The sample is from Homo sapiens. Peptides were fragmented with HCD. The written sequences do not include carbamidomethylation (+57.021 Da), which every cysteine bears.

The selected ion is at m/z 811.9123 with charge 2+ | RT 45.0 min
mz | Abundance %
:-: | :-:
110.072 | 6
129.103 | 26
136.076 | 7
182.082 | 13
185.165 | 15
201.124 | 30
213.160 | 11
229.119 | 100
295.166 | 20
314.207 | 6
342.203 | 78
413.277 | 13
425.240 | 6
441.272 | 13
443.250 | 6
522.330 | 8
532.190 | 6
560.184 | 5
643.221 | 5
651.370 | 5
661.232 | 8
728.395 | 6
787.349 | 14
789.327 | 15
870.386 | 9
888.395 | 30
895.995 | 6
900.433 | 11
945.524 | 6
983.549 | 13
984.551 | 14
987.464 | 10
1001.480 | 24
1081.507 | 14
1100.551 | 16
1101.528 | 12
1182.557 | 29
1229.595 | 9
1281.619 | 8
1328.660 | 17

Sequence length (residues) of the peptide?
Its length is 14 residues.

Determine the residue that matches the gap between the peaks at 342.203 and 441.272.
The match is valine (V): gap 99.069, residue mass 99.068.

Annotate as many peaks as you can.
182.082: y1 +Y
295.166: y2 +L
522.330: y4 +KV
651.370: y5 +E
1081.507: y9
1182.557: y10 +T
1281.619: y11 +V
229.119: b2 +VE
342.203: b3 +L
441.272: b4 +V
1229.595: b11
1328.660: b12 +V
201.124: a2
314.207: a3
413.277: a4
185.165: int. LV-CO
213.160: int. LV
443.250: int. ELVT
136.076: imm(Y)

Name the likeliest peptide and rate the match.
VELVTGEEDEKVLY
Confidence in the match: very high, 99%

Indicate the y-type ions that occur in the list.
y1, y2, y4, y5, y9, y10 and y11.

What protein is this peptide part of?
E3 SUMO-protein ligase RanBP2 (RANBP2, P49792), residues 2023 to 2036.

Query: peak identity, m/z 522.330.
m/z 522.330 corresponds to y4, i.e. the last 4 residues (KVLY), charge 1+.